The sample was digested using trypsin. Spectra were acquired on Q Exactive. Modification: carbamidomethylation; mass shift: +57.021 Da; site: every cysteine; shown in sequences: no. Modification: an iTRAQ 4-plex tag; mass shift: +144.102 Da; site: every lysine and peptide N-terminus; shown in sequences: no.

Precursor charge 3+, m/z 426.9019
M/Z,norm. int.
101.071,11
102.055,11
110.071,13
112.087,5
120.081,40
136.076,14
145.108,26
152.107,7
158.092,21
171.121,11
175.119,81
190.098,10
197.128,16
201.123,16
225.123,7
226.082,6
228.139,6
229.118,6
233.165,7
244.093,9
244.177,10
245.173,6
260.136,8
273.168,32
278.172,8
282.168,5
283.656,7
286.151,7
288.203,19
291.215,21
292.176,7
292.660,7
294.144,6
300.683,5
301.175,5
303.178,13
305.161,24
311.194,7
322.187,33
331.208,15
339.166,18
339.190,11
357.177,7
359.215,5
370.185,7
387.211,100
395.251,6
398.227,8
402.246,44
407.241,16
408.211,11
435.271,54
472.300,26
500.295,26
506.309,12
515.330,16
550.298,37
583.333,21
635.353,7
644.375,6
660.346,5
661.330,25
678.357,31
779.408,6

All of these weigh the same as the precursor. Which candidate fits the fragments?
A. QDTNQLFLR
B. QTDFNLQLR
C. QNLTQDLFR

Answer: C
b and y ions matched: 4 for A, 3 for B and 9 for C.

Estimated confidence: 0.99
Marked peaks:
  387.211 b(2)
  175.119 y(1)
  435.271 y(3)
  120.081 imm(F)
  550.298 y(4)
  322.187 y(2)
  273.168 b(1)
  678.357 y(5)
  500.295 b(3)
  472.300 a(3)
  145.108 intact tag
  661.330 y(5)-NH3
  305.161 y(2)-NH3
  158.092 y(1)-NH3
  583.333 b(4)-H2O
  201.123 internal DL-CO
  101.071 imm(Q)
  244.093 internal QD
  370.185 b(2)-NH3
  357.177 internal QDL
  779.408 y(6)
  229.118 internal DL
  245.173 a(1)
  660.346 y(5)-H2O
  359.215 a(2)
  112.087 imm(R-NH3)